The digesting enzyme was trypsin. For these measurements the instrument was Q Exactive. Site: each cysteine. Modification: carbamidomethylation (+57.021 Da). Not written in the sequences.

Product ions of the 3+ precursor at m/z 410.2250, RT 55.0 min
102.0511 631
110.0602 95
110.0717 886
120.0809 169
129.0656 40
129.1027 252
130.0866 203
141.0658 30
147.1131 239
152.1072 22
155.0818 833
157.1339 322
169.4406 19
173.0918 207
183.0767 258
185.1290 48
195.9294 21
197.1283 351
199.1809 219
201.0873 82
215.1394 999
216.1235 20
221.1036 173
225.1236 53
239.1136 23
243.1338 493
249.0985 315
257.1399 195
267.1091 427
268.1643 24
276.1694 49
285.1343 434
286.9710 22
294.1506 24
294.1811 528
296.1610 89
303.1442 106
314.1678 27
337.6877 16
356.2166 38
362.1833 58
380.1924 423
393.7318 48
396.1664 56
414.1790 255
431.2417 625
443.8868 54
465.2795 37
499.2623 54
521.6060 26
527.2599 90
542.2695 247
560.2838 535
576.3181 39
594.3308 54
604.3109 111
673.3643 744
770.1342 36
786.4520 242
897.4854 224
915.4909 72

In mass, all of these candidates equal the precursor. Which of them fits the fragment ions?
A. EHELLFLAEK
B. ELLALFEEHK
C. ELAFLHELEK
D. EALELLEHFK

D fits best. Tally of matched b and y ions: 2 for A, 3 for B, 4 for C and 11 for D.

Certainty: very strong
Identified fragments: 147.1131 -> y1 +K; 294.1811 -> y2 +F; 431.2417 -> y3 +H; 216.1235 -> y3++; 560.2838 -> y4 +E; 673.3643 -> y5 +L; 786.4520 -> y6 +L; 393.7318 -> y6++; 915.4909 -> y7 +E; 201.0873 -> b2 +EA; 314.1678 -> b3 +L; 129.1027 -> y1-H2O; 130.0866 -> y1-NH3; 276.1694 -> y2-H2O; 542.2695 -> y4-H2O; 897.4854 -> y7-H2O; 183.0767 -> b2-H2O; 296.1610 -> b3-H2O; 173.0918 -> a2; 157.1339 -> int. AL-CO; 185.1290 -> int. AL; 215.1394 -> int. LE-CO; 225.1236 -> int. LE-H2O; 239.1136 -> int. EH-CO; 243.1338 -> int. LE; 249.0985 -> int. EH-H2O; 257.1399 -> int. HF-CO; 267.1091 -> int. EH; 285.1343 -> int. HF; 356.2166 -> int. LEL; 362.1833 -> int. LEH-H2O; 380.1924 -> int. LEH; 396.1664 -> int. EHF-H2O; 414.1790 -> int. EHF; 527.2599 -> int. LEHF; 110.0717 -> Imm-H; 120.0809 -> Imm-F